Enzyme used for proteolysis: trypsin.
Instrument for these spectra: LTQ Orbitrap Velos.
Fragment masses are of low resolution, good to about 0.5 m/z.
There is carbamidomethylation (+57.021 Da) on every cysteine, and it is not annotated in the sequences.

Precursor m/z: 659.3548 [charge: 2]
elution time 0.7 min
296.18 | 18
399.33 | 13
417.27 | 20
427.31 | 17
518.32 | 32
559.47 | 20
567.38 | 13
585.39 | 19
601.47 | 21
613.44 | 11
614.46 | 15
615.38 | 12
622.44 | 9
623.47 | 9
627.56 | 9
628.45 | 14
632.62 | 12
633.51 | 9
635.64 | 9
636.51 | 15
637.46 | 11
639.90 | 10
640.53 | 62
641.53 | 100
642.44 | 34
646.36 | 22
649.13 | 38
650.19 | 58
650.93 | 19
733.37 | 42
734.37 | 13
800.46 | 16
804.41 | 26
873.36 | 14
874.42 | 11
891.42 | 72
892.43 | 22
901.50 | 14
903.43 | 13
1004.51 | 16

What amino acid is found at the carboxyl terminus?
Arginine, symbol R.

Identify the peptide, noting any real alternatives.
VTLISASQTGNAR [high]

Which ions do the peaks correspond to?
417.27: y4, 518.32: y5, 646.36: y6, 733.37: y7, 804.41: y8, 891.42: y9, 1004.51: y10, 559.47: y11++, 427.31: b4, 585.39: b6, 800.46: b8, 901.50: b9, 296.18: b3-H2O, 567.38: b6-H2O, 399.33: a4, 650.19: precursor-H2O++, 734.37: y7 13C, 892.43: y9 13C